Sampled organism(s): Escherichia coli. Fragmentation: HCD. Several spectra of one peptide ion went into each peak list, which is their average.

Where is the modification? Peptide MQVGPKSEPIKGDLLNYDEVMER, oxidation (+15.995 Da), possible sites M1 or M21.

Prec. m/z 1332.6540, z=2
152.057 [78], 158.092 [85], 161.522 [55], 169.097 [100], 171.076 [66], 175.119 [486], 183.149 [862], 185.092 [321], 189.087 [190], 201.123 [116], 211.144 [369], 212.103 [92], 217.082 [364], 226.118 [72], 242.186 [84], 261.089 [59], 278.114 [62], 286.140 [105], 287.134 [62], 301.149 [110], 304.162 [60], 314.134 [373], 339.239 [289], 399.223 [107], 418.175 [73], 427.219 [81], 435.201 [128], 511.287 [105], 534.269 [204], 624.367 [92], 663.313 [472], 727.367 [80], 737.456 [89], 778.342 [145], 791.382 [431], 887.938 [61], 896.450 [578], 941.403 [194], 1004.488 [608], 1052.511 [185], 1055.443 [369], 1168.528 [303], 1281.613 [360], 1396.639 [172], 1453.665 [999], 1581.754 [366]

M1 carries the modification: M(+15.99)QVGPKSEPIKGDLLNYDEVMER. Ion evidence (y15^2 at 896.450, y17^2 at 1004.488 and y12 at 1453.665) fits M1, not M21.

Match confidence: firm
Fragment annotation: 175.119 -> y1, 304.162 -> y2, 435.201 -> y3, 534.269 -> y4, 663.313 -> y5, 778.342 -> y6, 941.403 -> y7, 1055.443 -> y8, 1168.528 -> y9, 1281.613 -> y10, 1396.639 -> y11, 1453.665 -> y12, 1581.754 -> y13, 791.382 -> y13^2, 896.450 -> y15^2, 1004.488 -> y17^2, 158.092 -> y1-NH3, 287.134 -> y2-NH3, 418.175 -> y3-NH3, 887.938 -> y15-NH3^2, 212.103 -> b2-CH4SO, 183.149 -> PI-CO internal, 189.087 -> SE-CO internal, 211.144 -> PI internal, 217.082 -> SE internal, 242.186 -> IK internal, 261.089 -> ME internal, 278.114 -> NY internal, 286.140 -> GDL internal, 301.149 -> KGD internal, 314.134 -> SEP internal, 339.239 -> PIK internal, 399.223 -> GDLL internal, 427.219 -> SEPI internal, 511.287 -> PIKGD internal, 624.367 -> PIKGDL internal